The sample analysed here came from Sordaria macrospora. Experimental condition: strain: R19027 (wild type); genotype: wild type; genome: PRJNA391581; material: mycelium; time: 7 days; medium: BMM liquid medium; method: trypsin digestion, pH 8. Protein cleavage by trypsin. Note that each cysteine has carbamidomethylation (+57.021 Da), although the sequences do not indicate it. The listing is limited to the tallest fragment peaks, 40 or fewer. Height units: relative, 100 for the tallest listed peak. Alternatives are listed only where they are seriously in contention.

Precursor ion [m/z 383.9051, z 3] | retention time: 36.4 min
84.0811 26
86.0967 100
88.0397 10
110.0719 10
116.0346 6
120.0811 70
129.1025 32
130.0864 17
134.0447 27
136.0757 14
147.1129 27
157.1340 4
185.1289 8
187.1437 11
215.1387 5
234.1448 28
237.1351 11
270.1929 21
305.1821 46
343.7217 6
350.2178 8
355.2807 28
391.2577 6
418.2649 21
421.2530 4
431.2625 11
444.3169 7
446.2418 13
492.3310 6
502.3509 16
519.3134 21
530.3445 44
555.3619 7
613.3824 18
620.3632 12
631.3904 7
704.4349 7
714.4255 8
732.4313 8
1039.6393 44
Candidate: RLIFTTIASK, near certain, 99%
Modified residues: none; Formula: C53H92N14O14; Calculated monoisotopic mass: 1148.6917 Da; Cleavages seen: 7 of 9; Protein match: 26S proteasome regulatory subunit 6B homolog (SMACR_03700, A0A8S9A389); Precursor neutral mass: 1148.693 Da; Stretches of unproven order: R1-L2, I3-F4
Explained peaks:
84.0811 26 K-NH3 immonium
86.0967 100 L/I immonium
88.0397 10 unassigned
110.0719 10 unassigned
116.0346 6 unassigned
120.0811 70 F immonium
129.1025 32 y1-H2O
130.0864 17 y1-NH3
134.0447 27 unassigned
136.0757 14 unassigned
147.1129 27 y1
157.1340 4 internal IA-CO
185.1289 8 internal IA
187.1437 11 internal TI-CO
215.1387 5 internal TI
234.1448 28 y2
237.1351 11 unassigned
270.1929 21 b2
305.1821 46 y3
343.7217 6 unassigned
350.2178 8 unassigned
355.2807 28 a3
391.2577 6 unassigned
418.2649 21 y4
421.2530 4 unassigned
431.2625 11 unassigned
444.3169 7 unassigned
446.2418 13 unassigned
492.3310 6 unassigned
502.3509 16 a4
519.3134 21 y5
530.3445 44 b4
555.3619 7 unassigned
613.3824 18 b5-H2O
620.3632 12 y6
631.3904 7 b5
704.4349 7 unassigned
714.4255 8 b6-H2O
732.4313 8 b6
1039.6393 44 unassigned